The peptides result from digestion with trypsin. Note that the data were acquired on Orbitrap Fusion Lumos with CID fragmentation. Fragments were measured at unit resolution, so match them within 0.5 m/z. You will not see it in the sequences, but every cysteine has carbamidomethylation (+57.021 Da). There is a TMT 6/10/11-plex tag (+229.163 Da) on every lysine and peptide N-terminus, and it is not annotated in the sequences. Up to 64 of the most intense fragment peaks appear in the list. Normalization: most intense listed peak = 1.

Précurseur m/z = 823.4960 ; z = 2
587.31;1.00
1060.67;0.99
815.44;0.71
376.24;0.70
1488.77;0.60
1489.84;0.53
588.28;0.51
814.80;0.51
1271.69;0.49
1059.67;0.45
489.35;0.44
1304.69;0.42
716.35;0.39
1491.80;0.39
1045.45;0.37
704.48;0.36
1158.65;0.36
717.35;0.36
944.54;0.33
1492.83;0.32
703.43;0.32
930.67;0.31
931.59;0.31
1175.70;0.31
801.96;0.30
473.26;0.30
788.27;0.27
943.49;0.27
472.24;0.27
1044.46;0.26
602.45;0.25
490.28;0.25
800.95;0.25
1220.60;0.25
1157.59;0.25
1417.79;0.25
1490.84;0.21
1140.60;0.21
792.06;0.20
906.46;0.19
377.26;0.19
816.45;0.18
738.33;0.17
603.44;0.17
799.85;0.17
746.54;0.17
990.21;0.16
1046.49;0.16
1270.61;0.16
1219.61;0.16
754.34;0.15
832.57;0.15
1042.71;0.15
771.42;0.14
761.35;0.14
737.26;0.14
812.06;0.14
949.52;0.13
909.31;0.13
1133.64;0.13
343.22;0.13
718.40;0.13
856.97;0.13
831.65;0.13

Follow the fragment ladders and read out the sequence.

The precursor appears at m/z 823.4960 with charge 2+; its neutral mass is 1644.977 Da.

y ladder from the C-terminus, baseline water + proton = 19.018:
y1 376.24: +357.22 = K(+229.16)
y2 489.35: +113.11 = L/I
y3 602.45: +113.10 = L/I
y4 703.43: +100.98 = T
y5 831.65: +128.22 = Q
y6 930.67: +99.02 = V
y7 1059.67: +129.00 = E
From: last y ion; to: whole peptide (MH+); difference: 586.31 = maybe K(+229.16), after taking off the terminal +229.16

b series, N-terminal residue first, counted from a proton (1.007):
b1 343.22: +342.21 = L/I with the terminal +229.16
b2 472.24: +129.02 = E
b3 587.31: +115.07 = D
b4 716.35: +129.04 = E
b5 815.44: +99.09 = V
b6 943.49: +128.05 = Q
b7 1044.46: +100.97 = T
b8 1157.59: +113.13 = L/I
b9 1270.61: +113.02 = L/I
(MH+ - H2O) less the final b ion: 357.36 = K(+229.16)

Sequence matched: LEDEVQTLLK (theoretical mass 1644.970 Da). The ladders do not distinguish L from I.

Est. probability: 0.99
Annotated peaks: 343.22 (b1); 376.24 (y1); 377.26 (y1 M+1); 472.24 (b2); 489.35 (y2); 587.31 (b3); 588.28 (b3 M+1); 602.45 (y3); 703.43 (y4); 716.35 (b4); 814.80 (p-H2O²⁺); 815.44 (b5); 816.45 (b5 M+1); 831.65 (y5); 930.67 (y6); 943.49 (b6); 1042.71 (y7-NH3); 1044.46 (b7); 1059.67 (y7); 1140.60 (b8-NH3); 1157.59 (b8); 1270.61 (b9)